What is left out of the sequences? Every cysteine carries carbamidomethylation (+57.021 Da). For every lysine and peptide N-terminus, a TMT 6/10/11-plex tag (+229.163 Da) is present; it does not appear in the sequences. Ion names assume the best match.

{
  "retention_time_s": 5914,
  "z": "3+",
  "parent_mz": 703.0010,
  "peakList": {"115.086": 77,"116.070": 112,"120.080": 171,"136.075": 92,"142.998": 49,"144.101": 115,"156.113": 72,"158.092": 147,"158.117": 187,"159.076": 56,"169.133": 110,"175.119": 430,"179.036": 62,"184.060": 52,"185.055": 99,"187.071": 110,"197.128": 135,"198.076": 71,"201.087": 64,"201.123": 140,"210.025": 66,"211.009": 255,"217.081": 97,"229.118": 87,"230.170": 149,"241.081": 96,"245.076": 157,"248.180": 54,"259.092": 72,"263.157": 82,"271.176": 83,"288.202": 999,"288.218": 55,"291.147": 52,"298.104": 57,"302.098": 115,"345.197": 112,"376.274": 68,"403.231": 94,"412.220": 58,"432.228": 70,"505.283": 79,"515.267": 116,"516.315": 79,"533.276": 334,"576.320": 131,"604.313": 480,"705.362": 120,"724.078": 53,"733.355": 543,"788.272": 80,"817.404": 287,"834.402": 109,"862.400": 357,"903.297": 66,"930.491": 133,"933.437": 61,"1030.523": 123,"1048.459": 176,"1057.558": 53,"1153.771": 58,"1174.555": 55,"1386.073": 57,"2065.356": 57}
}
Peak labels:
y(1)-NH3 158.092
internal-AD-CO 159.076
y(1) 175.119
internal-AD 187.071
internal-AE 201.087
internal-LD-CO 201.123
internal-DE-CO 217.081
internal-LD 229.118
tag ion 230.170
internal-EE-H2O 241.081
internal-DE 245.076
internal-EE 259.092
y(2)-NH3 271.176
y(2) 288.202
internal-DGE 302.098
b(1) 345.197
y(3) 403.231
b(2) 432.228
a(3) 505.283
b(3)-H2O 515.267
y(4) 516.315
b(3) 533.276
a(4) 576.320
b(4) 604.313
a(5) 705.362
b(5) 733.355
y(7) 817.404
a(6) 834.402
b(6) 862.400
y(8) 930.491
b(7) 933.437
b(8) 1048.459
y(10) 1174.555
Suggested sequence: DSTAEEADELDGEIDLR
Probability: 0.99
Close rivals: n/a
Precursor error: +0.4 ppm
Explained intensity: 69%
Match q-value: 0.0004
Source protein: TRIO and F-actin-binding protein (TRIOBP, Q9H2D6)
Location: 1824-1840
Organism: Homo sapiens
Neutral mass: 2105.981 Da

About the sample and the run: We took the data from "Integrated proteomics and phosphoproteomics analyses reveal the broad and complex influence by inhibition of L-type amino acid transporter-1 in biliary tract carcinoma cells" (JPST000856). Organism: Homo sapiens. Experimental condition: strain: KKU-100; material: biliary tract cancer cells; extract: whole proteome. The peptides result from digestion with trypsin. Run on Q Exactive.